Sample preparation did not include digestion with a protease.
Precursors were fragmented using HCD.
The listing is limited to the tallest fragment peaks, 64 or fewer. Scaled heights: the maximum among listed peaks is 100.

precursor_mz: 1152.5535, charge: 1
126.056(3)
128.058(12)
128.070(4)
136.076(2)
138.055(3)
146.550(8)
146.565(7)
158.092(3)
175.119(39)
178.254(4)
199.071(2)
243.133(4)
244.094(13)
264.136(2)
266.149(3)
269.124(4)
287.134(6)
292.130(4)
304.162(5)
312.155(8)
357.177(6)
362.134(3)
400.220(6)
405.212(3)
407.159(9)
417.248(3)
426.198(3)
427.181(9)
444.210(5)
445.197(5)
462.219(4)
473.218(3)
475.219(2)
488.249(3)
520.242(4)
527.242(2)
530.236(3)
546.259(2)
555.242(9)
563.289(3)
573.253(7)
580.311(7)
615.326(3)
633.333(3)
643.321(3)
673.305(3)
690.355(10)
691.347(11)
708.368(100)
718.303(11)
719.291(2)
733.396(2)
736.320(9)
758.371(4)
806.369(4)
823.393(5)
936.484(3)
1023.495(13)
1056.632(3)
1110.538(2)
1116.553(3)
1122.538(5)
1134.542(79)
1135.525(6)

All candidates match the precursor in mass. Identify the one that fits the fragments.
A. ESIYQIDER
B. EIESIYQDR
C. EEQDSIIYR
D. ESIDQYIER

Candidate D.

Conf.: firm
Assigned peaks:
ion	m/z
y5	708.37
p-H2O	1134.54
y1	175.12
y8	1023.50
int DQ	244.09
b6-H2O	718.30
y5-NH3	691.35
y5-H2O	690.36
int DQY	407.16
b5-H2O	555.24
b4-H2O	427.18
b6	736.32
b5	573.25
y4	580.31
p-NH3	1135.53
int IDQ	357.18
int SIDQ	444.21
y2	304.16
b4	445.20
y6	823.39
y6-NH3	806.37
int IDQY	520.24
int IE	243.13
int QY	292.13
int QYI	405.21
y4-NH3	563.29
y3	417.25
y7	936.48
Imm-Y	136.08
b6-NH3	719.29
int QY-CO	264.14